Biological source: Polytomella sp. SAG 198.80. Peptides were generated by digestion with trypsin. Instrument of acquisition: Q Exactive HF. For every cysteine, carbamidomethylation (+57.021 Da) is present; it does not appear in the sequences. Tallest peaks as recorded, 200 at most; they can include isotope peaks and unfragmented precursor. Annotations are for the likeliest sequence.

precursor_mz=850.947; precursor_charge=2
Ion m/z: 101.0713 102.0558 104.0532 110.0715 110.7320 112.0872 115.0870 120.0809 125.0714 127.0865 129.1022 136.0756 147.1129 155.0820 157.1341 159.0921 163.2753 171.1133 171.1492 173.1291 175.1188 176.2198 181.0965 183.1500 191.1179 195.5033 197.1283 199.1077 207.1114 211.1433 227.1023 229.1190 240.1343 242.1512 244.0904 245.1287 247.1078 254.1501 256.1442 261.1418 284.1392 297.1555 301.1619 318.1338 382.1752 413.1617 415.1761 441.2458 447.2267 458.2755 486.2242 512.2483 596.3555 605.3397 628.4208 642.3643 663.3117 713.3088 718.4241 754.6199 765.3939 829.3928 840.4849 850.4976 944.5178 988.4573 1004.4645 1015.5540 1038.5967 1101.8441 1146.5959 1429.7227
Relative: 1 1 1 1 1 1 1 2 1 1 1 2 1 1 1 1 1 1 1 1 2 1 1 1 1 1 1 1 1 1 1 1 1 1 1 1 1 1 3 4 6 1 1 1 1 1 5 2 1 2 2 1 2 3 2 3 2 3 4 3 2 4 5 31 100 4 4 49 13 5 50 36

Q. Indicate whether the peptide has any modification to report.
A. None to report.

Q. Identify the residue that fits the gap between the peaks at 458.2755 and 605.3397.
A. The peaks are 147.0642 apart, matching phenylalanine (F) with residue mass 147.0684.

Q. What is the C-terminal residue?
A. R (arginine).

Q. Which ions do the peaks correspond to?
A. y1 +R 175.1188, y4 +PSV 458.2755, y5 +F 605.3397, y6 +L 718.4241, y8 +PE 944.5178, y9 +A 1015.5540, y10 +M 1146.5959, y12 +PW 1429.7227, y4-NH3 441.2458, b3-H2O 254.1501, internal-LP-CO 183.1500, internal-PE-CO 199.1077, internal-LP 211.1433, internal-PE 227.1023, internal-FP 245.1287, internal-PW-CO 256.1442, internal-PW 284.1392, internal-PWM 415.1761, imm(E) 102.0558, imm(M) 104.0532, imm(R-NH3) 112.0872, imm(F) 120.0809, imm(W) 159.0921

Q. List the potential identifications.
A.
  GTLPWMAPELFPSVR [near certain, 99%]

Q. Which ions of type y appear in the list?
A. y1, y4, y5, y6, y8, y9, y10 and y12.

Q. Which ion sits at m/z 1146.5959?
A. The ion y10 accounts for m/z 1146.5959: the last 10 residues (MAPELFPSVR), charge 1+.

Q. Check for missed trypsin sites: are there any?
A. No site was missed.

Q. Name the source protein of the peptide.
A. Protein kinase domain-containing protein (PPAR00522_LOCUS4293, A0A7S0YBU5, Polytomella parva), residues 442 to 456.